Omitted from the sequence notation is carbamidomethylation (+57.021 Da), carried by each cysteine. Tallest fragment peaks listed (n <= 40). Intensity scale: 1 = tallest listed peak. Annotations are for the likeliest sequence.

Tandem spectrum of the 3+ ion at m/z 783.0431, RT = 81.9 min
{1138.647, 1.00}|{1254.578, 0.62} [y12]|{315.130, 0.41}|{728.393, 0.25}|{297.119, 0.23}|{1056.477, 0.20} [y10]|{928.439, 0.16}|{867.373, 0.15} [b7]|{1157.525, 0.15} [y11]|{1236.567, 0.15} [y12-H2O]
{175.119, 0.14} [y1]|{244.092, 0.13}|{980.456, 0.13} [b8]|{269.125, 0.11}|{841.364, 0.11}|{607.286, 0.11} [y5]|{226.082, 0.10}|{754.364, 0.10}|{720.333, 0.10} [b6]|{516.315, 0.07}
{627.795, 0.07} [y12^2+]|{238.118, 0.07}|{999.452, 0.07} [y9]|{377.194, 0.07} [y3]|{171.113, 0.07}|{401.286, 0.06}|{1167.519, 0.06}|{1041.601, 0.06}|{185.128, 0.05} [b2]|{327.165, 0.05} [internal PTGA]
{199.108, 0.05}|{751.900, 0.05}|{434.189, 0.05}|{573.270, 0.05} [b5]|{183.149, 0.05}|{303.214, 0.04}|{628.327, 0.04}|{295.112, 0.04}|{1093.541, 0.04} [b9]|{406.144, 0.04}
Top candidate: LAMQEFM(+15.99)ILPTGASSFTEAMR
Confidence in the match: very high
Mods: oxidation on M7 | Elemental formula: C102H163N25O32S3 | Calculated monoisotopic mass: 2346.1058 Da | Precursor mass error: +0.7 ppm | Share of listed intensity explained: 39% | Backbone bonds with an ion: 12 of 20 | Protein: Enolase (DPMN_159151, A0A9D4IQG2) | Position in protein: 163-183 | Species: Dreissena polymorpha | Observed mass: 2346.107 Da
Another precursor seems to contribute: ENALPLSIPDDLLR, charge 2, m/z 783.43; its peaks: 244.09 [b2] | 315.13 [b3] | 401.29 [y3] | 516.32 [y4] | 728.39 [y6] | 1138.65 [y10]

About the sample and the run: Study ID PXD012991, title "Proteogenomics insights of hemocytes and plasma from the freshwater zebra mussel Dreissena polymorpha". Organism: Dreissena polymorpha. The proteins had been digested by trypsin. Measured on Q Exactive.